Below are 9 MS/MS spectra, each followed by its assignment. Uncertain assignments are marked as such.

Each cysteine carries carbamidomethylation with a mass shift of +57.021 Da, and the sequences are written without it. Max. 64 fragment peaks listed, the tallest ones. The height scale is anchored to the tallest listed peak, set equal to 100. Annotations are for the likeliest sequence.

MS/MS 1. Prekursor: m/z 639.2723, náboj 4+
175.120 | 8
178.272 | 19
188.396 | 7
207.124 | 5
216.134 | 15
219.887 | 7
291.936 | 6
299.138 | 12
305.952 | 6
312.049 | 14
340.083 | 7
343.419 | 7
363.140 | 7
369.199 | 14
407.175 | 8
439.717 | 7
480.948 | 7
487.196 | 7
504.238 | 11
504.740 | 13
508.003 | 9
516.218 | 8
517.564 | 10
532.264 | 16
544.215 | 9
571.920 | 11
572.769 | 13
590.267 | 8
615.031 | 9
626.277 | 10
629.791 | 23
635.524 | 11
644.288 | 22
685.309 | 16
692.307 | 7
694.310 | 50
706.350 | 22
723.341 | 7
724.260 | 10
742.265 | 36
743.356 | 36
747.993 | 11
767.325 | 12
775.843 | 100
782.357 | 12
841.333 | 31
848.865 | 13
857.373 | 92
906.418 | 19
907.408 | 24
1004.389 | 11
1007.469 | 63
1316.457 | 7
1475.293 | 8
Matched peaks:
175.120 → y(1)
369.199 → y(3)
532.264 → y(4)
782.357 → y(6)
1007.469 → y(8)
504.238 → y(8)^2
572.769 → y(9)^2
629.791 → y(10)^2
694.310 → y(11)^2
775.843 → y(12)^2
517.564 → y(12)^3
857.373 → y(13)^2
571.920 → y(13)^3
216.134 → b(2)
742.265 → b(6)
841.333 → b(7)
1004.389 → b(8)
685.309 → y(11)-18^2
767.325 → y(12)-17^2
848.865 → y(13)-17^2
644.288 → b(6)-98
724.260 → b(6)-18
743.356 → b(7)-98
906.418 → b(8)-98
544.215 → internal-YENH
504.740 → y(8)^2 isotope
Best hit: SKT(ph)ESEVYYENHPQSYYHGR
Probability correct: 0.65
Other candidates: SKTES(ph)EVYYENHPQSYYHGR (confidence 0.30)
Precursor neutral mass: 2553.060 Da

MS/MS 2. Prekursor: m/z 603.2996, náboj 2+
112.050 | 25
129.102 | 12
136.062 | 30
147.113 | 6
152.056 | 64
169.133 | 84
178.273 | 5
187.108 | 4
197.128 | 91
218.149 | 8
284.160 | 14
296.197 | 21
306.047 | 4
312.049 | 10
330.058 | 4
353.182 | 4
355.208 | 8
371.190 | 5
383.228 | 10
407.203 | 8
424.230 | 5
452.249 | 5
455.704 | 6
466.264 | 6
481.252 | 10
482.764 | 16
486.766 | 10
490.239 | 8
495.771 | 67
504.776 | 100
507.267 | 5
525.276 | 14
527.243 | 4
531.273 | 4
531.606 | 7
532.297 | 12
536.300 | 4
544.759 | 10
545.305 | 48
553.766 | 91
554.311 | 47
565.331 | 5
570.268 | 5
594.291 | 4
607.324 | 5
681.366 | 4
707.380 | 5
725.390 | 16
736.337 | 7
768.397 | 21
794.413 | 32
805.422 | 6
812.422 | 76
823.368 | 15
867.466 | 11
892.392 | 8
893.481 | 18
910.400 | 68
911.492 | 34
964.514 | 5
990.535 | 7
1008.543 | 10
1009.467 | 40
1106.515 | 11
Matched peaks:
147.113 → y(1)
218.149 → y(2)
355.208 → y(3)
736.337 → y(6)
823.368 → y(7)
910.400 → y(8)
455.704 → y(8)^2
1009.467 → y(9)
1106.515 → y(10)
553.766 → y(10)^2
197.128 → b(2)
296.197 → b(3)
383.228 → b(4)
129.102 → y(1)-18
424.230 → y(4)-98
525.276 → y(5)-98
725.390 → y(7)-98
812.422 → y(8)-98
892.392 → y(8)-18
911.492 → y(9)-98
1008.543 → y(10)-98
504.776 → y(10)-98^2
544.759 → y(10)-18^2
452.249 → b(5)-18
565.331 → b(6)-18
169.133 → a(2)
554.311 → prec-98^2
594.291 → prec-18^2
187.108 → internal-VS
284.160 → internal-PVS
371.190 → internal-PVSS
Best hit: VPVSSITS(ph)HAK
Probability correct: 0.85
Other candidates: VPVSSIT(ph)SHAK (confidence 0.10)
Chemical formula: C49H85N14O19P; Mass error: -0.5 ppm; Precursor neutral mass: 1204.585 Da; Residues the ladder does not order: I6-S8

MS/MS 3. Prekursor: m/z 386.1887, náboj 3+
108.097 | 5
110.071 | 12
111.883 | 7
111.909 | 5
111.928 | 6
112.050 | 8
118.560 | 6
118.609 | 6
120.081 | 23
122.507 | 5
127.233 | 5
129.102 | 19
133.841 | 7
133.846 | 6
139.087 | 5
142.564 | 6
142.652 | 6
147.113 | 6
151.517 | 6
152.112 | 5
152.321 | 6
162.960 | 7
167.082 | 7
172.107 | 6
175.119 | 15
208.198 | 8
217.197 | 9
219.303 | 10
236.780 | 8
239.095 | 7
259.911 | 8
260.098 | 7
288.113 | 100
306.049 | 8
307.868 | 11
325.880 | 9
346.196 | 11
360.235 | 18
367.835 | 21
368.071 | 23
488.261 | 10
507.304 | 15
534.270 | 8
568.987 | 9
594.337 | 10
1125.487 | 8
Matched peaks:
175.119 → y(1)
152.112 → y(2)^2
360.235 → y(3)
507.304 → y(4)
594.337 → y(5)
346.196 → y(6)^2
172.107 → y(3)-17^2
120.081 → F immonium
Best hit: (ac)-GKGT(ph)PSFGKR
Probability correct: 0.98
Chemical formula: C47H78N15O17P; Mass error: +0.4 ppm; Precursor neutral mass: 1155.544 Da; Residues the ladder does not order: G1-T4

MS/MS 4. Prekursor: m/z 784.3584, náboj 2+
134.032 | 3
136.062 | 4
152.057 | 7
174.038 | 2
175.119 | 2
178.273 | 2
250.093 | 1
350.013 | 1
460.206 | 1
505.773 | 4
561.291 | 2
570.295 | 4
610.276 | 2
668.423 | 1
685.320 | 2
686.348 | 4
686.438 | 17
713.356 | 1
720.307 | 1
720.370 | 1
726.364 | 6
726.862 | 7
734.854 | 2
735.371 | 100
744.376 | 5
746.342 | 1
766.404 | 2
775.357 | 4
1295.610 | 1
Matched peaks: -
Best hit: none found
Precursor neutral mass: 1566.702 Da

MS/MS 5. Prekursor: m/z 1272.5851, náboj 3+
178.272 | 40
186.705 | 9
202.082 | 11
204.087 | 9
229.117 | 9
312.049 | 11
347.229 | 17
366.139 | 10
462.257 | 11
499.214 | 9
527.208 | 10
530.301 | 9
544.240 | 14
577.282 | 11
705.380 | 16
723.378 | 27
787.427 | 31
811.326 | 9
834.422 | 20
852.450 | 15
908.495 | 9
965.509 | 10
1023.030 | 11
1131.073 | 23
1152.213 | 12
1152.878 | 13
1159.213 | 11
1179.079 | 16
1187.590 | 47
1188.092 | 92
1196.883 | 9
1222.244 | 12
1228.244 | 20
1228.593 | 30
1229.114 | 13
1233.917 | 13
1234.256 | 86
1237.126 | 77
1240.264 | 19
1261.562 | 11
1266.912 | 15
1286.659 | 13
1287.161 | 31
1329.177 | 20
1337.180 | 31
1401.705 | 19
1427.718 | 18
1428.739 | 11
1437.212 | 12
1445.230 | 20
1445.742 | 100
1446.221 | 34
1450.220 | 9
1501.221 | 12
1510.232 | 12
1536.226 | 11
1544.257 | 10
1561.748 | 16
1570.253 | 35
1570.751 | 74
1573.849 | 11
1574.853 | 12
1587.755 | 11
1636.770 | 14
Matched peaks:
347.229 → y(3)
462.257 → y(4)
577.282 → y(5)
705.380 → y(6)
834.422 → y(7)
1445.742 → y(13)
723.378 → y(13)^2
1573.849 → y(14)
787.427 → y(14)^2
908.495 → y(16)^2
965.509 → y(17)^2
1187.590 → y(21)^2
1237.126 → y(22)^2
1286.659 → y(23)^2
1337.180 → y(24)^2
1401.705 → y(25)^2
1445.230 → y(26)^2
1636.770 → y(29)^2
229.117 → b(2)
544.240 → b(5)
1428.739 → y(13)-17
1179.079 → y(21)-17^2
1501.221 → y(27)-17^2
1544.257 → y(28)-98^2
1587.755 → y(29)-98^2
527.208 → b(5)-17
1266.912 → prec-17^3
202.082 → internal-NS
1188.092 → y(21)^2 isotope
1287.161 → y(23)^2 isotope
1574.853 → y(14) isotope
Best hit: LDNSNSS(ph)ESETVVNSENNLEKPSSLNIEKDDLSK
Probability correct: 0.70
Other candidates: LDNSNS(ph)SESETVVNSENNLEKPSSLNIEKDDLSK (confidence 0.15); LDNSNSSES(ph)ETVVNSENNLEKPSSLNIEKDDLSK (confidence 0.10)
Precursor neutral mass: 3814.733 Da

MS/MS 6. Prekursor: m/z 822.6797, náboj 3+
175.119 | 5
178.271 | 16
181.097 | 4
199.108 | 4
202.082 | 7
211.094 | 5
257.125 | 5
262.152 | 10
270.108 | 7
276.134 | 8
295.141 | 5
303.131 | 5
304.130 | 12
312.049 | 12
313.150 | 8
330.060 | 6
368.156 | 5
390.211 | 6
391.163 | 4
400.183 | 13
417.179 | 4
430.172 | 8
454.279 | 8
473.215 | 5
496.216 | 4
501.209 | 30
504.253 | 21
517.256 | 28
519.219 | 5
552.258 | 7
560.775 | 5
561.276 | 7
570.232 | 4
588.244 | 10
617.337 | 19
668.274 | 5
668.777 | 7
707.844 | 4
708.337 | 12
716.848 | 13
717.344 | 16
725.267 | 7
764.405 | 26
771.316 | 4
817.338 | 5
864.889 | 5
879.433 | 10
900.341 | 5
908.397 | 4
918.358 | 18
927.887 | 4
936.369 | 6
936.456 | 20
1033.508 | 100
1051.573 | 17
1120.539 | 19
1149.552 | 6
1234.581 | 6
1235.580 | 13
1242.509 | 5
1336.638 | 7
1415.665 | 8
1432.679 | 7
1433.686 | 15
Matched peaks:
175.119 → y(1)
262.152 → y(2)
390.211 → y(3)
504.253 → y(4)
617.337 → y(5)
764.405 → y(6)
879.433 → y(7)
936.456 → y(8)
1033.508 → y(9)
517.256 → y(9)^2
1120.539 → y(10)
560.775 → y(10)^2
1234.581 → y(11)
1432.679 → y(13)
716.848 → y(13)^2
552.258 → y(10)-17^2
1415.665 → y(13)-17
707.844 → y(13)-18^2
708.337 → y(13)-17^2
304.130 → b(3)-98
391.163 → b(4)-98
519.219 → b(6)-98
936.369 → b(10)-98
181.097 → internal-PT-18
199.108 → internal-PT
202.082 → internal-SN
270.108 → internal-PGD
295.141 → internal-PTN-18
303.131 → internal-TNS
313.150 → internal-PTN
400.183 → internal-PTNS
417.179 → internal-PGDF
717.344 → y(13)^2 isotope
Best hit: SS(ph)FSGASSNEPTNSPGDFLNQSR
Probability correct: 0.25
Other candidates: SSFS(ph)GASSNEPTNSPGDFLNQSR (confidence 0.20); SSFSGAS(ph)SNEPTNSPGDFLNQSR (confidence 0.20); SSFSGASS(ph)NEPTNSPGDFLNQSR (confidence 0.15); something else (confidence 0.20)
Precursor neutral mass: 2465.017 Da

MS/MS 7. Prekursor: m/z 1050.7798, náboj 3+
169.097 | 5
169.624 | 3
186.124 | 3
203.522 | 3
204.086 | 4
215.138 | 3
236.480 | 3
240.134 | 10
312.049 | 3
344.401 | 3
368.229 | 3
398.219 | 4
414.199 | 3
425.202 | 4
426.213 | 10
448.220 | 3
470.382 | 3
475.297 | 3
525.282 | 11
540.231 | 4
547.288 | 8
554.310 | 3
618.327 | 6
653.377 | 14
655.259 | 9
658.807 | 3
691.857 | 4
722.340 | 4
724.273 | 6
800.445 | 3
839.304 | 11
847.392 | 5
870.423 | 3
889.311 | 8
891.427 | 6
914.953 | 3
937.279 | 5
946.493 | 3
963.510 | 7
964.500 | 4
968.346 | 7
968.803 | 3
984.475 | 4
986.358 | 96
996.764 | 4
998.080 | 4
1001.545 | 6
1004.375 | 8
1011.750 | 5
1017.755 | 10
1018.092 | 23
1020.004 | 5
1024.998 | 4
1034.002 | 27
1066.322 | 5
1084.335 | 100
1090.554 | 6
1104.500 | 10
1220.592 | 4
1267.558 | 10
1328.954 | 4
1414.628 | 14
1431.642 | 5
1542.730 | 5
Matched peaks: -
Best hit: unknown
Precursor neutral mass: 3149.318 Da

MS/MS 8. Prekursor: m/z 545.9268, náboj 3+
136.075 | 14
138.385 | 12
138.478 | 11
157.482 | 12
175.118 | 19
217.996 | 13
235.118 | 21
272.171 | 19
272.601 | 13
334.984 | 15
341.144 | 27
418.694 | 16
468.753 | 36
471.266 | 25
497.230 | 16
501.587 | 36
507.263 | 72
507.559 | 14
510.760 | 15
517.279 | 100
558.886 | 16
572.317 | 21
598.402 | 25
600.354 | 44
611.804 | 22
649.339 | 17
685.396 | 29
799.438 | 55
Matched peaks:
175.118 → y(1)
471.266 → y(4)-98
572.317 → y(5)-98
685.396 → y(6)-98
799.438 → y(7)-98
468.753 → y(8)-98^2
517.279 → y(9)-98^2
341.144 → b(3)-17
418.694 → b(7)-17^2
235.118 → internal-PH
Best hit: QQTFPHNLTNLS(ph)R
Probability correct: 0.85
Other candidates: QQTFPHNLT(ph)NLSR (confidence 0.10)
Chemical formula: C67H107N22O24P; Mass error: +1.2 ppm; Precursor neutral mass: 1634.759 Da; Residues the ladder does not order: Q1-S12

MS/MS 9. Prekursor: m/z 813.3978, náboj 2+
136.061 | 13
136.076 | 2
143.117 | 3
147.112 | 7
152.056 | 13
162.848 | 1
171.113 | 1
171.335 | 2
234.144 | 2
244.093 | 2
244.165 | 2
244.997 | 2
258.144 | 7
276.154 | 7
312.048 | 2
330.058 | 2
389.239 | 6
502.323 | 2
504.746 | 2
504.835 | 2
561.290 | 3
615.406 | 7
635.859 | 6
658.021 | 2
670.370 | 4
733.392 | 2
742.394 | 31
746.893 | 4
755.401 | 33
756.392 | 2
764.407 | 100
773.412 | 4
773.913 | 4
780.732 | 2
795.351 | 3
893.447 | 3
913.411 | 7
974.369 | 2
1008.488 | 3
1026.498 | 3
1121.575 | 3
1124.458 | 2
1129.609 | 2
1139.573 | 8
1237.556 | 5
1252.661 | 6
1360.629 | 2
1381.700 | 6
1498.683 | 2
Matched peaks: -
Best hit: not identified
Precursor neutral mass: 1624.781 Da

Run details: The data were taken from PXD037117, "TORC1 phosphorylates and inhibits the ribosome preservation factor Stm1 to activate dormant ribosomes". The study covers Saccharomyces cerevisiae and Homo sapiens. Data were collected on Orbitrap Fusion Lumos.